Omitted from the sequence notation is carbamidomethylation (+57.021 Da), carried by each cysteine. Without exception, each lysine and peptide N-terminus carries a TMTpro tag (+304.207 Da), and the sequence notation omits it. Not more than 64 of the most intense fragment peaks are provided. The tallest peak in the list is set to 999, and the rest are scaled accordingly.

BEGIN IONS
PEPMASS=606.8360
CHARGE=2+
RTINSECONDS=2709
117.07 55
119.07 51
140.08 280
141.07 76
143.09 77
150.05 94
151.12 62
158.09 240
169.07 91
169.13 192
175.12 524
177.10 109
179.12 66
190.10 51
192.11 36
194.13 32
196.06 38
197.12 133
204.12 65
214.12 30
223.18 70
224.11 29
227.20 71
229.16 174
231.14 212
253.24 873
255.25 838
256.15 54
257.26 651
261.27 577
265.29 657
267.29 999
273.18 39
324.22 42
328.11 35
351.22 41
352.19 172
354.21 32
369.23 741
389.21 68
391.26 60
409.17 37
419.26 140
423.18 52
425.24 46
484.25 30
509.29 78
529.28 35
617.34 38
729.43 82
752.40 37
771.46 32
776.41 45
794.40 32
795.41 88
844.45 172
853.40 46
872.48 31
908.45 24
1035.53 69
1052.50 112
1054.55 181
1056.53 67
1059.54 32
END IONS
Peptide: NPVNDPPR
Assignment confidence: 95%
Formula: C46[13C]7H86N14[15N]2O16 | Error: -0.7 ppm | Share of listed intensity explained: 20% | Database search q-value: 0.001 | Observed mass: 1211.657 Da
Fragment matches: y1-NH3 = 158.09 | y1 = 175.12 | y3-H2O = 351.22 | y3 = 369.23 | a1 = 391.26 | b1 = 419.26 | y4 = 484.25 | b4 = 729.43 | y7-H2O = 776.41 | b5 = 844.45

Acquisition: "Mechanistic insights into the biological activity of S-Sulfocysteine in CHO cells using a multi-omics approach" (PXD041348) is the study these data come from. Taxon: Cricetulus griseus. Sample details: run type: fraction series; strain: CHO-K1 GS; material: cells; extract: tryptic peptides, high pH reversed-phase fraction; fraction: fraction 1. The digestion used trypsin. Acquisition was done on timsTOF Pro.